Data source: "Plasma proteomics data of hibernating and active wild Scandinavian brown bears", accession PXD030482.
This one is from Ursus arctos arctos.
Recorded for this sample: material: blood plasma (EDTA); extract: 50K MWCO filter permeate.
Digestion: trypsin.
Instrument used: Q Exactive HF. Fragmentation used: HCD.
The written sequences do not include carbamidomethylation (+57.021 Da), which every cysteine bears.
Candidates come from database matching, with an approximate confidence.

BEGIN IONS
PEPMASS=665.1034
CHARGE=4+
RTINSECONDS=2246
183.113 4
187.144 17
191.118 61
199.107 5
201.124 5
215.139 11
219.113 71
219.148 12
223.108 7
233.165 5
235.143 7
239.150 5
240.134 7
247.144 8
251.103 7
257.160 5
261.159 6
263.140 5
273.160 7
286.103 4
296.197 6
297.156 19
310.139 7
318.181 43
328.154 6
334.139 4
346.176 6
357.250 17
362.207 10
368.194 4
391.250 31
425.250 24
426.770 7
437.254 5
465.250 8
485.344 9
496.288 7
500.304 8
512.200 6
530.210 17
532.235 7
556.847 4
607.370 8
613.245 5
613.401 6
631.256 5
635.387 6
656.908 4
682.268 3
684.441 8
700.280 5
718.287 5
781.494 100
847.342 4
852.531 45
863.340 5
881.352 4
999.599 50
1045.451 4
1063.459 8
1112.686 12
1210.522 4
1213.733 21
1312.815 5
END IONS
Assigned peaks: {"internal-VT-H2O": 183.113, "internal-TL-CO": 187.144, "a2+": 191.118, "internal-PT": 199.107, "internal-VT": 201.124, "internal-TL": 215.139, "b2+": 219.113, "internal-FV-CO": 219.148, "internal-SY-CO": 223.108, "internal-LF-CO": 233.165, "internal-YV-CO": 235.143, "internal-APA": 240.134, "internal-FV": 247.144, "internal-SY": 251.103, "internal-QK": 257.160, "internal-LF": 261.159, "internal-YV": 263.140, "internal-PAQ": 297.156, "b3+": 318.181, "internal-FPT": 346.176, "y3+": 357.250, "internal-TLF": 362.207, "internal-APAQ": 368.194, "y7++": 391.250, "internal-PAQK": 425.250, "y8++": 426.770, "a4+": 437.254, "b4+": 465.250, "y4+": 485.344, "y9++": 500.304, "internal-PTESD": 530.210, "y10++": 556.847, "y11++": 607.370, "y5+": 613.401, "internal-PTESDT": 631.256, "internal-PAQKPL": 635.387, "y12++": 656.908, "y6+": 684.441, "y7+": 781.494, "y8+": 852.531, "y9+": 999.599, "y10+": 1112.686, "y11+": 1213.733}
ID: AFVFPTESDTSYVTLFAPAQKPLK - 99%
PTMs: none